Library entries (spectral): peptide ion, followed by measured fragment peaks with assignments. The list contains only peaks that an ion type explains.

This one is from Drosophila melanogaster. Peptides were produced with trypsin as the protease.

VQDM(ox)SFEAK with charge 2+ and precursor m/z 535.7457
129.10	100	y1-18
130.09	25	y1-17
147.11	49	y1
200.14	18	a2
211.11	21	b2-17
218.15	50	y2
228.14	33	b2
477.21	28	y8-18^2+
477.70	21	y8-17^2+
581.30	25	y5
779.36	70	y7-64
843.36	52	y7
Conf.: 0.99

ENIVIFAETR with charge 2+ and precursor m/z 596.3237
120.08	15	imm(F)
175.12	20	y1
185.17	9	int IV-28
213.16	7	int IV
226.08	28	b2-18
228.14	5	int NI
244.09	68	b2
276.17	21	y2
339.17	28	b3-18
357.18	34	b3
405.21	6	y3
438.24	13	b4-18
456.25	6	b4
476.25	18	y4
623.32	76	y5
736.40	100	y6
835.47	81	y7
948.55	20	y8
Conf.: 0.99

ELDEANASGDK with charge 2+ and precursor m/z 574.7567
129.10	100	y1-18
130.09	33	y1-17
147.11	56	y1
215.14	72	a2
216.10	57	int ASG
225.12	32	b2-18
340.15	32	b3-18
406.19	44	y4
477.23	40	y5
591.28	39	y6
662.31	75	y7
791.35	30	y8
906.39	83	y9
Conf.: 0.99